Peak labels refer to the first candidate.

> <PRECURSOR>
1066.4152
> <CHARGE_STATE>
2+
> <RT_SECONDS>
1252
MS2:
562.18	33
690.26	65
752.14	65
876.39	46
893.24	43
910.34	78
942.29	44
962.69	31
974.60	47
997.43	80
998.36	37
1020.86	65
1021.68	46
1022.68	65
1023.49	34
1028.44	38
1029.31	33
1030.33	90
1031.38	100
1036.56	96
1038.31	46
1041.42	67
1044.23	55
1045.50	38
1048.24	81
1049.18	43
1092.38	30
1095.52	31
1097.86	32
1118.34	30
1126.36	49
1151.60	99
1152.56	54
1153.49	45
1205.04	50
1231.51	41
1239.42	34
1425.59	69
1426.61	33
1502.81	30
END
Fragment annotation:
  562.18 y(4)
  690.26 y(5)
  910.34 y(7)
  997.43 y(8)
  1239.42 y(10)
  1425.59 y(12)
  893.24 b(7)
  998.36 y(8) isotope
  1426.61 y(12) isotope
Leading candidate: C[+57.0215]EC[+57.0215]QEGENQSGYQNLC[+57.0215]R 90%
Modifications: carbamidomethylation on C1, carbamidomethylation on C3 and carbamidomethylation on C16
Molecular formula: C81H126N28O34S3
Calculated monoisotopic mass: 2130.8153 Da
Precursor mass error: +0.2 ppm
Matched intensity: 23%
Taxon: Mus musculus
Order taken from the database: C1-E5, G6-E7, N8-Q9, G11-Y12, N14-R17

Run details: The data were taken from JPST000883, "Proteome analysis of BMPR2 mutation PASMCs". Species: Mus musculus. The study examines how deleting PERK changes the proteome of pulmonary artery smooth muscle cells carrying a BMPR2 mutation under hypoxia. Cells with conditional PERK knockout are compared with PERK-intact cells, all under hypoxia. Protease: trypsin. Source instrument: Orbitrap Fusion ETD. Expect fragment mass errors of up to 0.5 m/z.